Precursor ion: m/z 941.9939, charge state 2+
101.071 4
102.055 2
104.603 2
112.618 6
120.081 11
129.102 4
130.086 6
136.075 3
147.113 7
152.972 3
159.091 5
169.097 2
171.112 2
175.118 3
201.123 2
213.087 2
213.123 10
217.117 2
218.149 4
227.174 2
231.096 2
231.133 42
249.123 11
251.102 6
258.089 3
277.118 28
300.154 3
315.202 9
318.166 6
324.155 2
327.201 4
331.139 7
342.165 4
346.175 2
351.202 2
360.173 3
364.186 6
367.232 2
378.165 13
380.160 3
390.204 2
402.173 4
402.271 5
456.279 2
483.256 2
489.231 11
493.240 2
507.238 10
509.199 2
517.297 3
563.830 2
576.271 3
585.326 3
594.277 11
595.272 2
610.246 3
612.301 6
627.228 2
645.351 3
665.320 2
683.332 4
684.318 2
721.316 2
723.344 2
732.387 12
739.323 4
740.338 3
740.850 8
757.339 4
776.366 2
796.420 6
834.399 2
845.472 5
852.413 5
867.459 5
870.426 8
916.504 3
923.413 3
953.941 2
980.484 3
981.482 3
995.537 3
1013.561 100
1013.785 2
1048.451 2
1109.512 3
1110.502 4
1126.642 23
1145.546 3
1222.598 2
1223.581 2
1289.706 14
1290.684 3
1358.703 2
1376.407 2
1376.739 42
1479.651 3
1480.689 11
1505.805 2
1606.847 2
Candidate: no confident match
Measured neutral mass: 1881.973 Da

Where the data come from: Species sampled: Marchantia polymorpha. Conditions of this sample: run type: fraction series; material: thallus with rhizoids; pooled conditions: Tak-1, Tak-2, Mpfer-1, Mpmri-1; extract: strong cation exchange fractionation; fraction: SCX fraction 6. The digest was prepared with trypsin. MS/MS on Q Exactive Plus, fragmentation by HCD.